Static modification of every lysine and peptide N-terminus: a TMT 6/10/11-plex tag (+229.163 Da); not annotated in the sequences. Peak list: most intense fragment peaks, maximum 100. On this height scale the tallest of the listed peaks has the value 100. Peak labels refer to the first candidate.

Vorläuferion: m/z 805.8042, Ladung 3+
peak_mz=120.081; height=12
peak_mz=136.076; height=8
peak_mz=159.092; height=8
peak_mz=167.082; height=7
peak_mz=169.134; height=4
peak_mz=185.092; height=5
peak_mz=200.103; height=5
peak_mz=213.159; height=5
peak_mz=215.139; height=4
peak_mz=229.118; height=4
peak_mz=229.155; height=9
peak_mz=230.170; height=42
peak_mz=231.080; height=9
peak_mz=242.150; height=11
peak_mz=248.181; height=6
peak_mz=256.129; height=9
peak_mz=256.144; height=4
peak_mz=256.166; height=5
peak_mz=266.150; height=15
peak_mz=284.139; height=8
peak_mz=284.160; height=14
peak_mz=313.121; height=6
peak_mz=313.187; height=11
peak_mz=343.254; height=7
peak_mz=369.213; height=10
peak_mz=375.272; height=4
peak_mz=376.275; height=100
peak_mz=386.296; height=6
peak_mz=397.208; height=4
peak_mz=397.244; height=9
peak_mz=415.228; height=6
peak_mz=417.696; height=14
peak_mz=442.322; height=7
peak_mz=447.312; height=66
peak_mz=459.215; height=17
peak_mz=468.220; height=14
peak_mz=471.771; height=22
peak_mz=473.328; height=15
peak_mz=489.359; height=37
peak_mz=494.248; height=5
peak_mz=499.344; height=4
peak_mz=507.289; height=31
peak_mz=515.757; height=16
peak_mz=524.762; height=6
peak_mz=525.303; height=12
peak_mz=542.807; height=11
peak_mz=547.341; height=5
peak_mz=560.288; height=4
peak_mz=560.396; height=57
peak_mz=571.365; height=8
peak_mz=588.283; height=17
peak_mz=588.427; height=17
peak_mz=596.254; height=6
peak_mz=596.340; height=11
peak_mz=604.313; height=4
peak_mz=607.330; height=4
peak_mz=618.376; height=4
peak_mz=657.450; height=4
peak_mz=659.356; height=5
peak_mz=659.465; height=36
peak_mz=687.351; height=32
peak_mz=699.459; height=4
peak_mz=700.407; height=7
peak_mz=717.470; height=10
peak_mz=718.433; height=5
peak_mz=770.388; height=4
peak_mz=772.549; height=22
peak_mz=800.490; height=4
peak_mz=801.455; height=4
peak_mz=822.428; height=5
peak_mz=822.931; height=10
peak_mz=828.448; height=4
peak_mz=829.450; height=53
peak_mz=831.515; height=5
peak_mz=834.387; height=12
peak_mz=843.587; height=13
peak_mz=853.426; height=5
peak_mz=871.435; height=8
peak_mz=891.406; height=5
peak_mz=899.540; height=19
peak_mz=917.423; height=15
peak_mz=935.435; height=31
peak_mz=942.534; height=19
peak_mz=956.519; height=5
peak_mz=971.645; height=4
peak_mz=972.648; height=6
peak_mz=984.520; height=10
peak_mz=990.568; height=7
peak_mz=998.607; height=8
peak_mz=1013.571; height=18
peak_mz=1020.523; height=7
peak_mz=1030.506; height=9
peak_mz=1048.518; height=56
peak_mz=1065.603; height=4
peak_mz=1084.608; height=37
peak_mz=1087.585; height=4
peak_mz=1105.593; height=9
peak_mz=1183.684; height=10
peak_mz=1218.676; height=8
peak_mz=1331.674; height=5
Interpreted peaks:
376.275 y1+ +K
447.312 y2+ +A
560.396 y3+ +L
659.465 y4+ +V
772.549 y5+ +L
843.587 y6+ +A
971.645 y7+ +Q
588.283 b3+ +DNE
687.351 b4+ +V
834.387 b5+ +M[Oxidation]
935.435 b6+ +T
1048.518 b7+ +L
1331.674 b10+ +PSV
770.388 b5-CH4SO+
871.435 b6-CH4SO+
917.423 b6-H2O+
984.520 b7-CH4SO+
1030.506 b7-H2O+
560.288 a3+
659.356 a4+
1020.523 a7+
266.150 int(PSV-H2O)
284.160 int(PSV)
313.187 int(LQA)
397.244 int(LPSV)
525.303 int(PSVLQ)
596.340 int(PSVLQA)
230.170 tag ion
Candidate: DNEVM[Oxidation]TLPSVLQALVLAK
Conf.: almost certain, 99%
PTMs: oxidation on M5
Molecular formula: C102[13C]8H189N23[15N]2O32S
Monoisotopic mass: 2414.3860 Da
Explained intensity: 48%
Cleavages seen: 13 of 17
Residues the ladder does not order: D1-E3, P8-V10

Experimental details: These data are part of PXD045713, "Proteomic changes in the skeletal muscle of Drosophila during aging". Derived from Drosophila melanogaster. Recorded for this sample: run type: fraction series; strain: w1118; material: thorax (skeletal muscle), male; mixed conditions: age 1 week and 8 weeks; fraction: 14. The proteins had been digested by trypsin. Data were collected with HCD fragmentation on Orbitrap Fusion.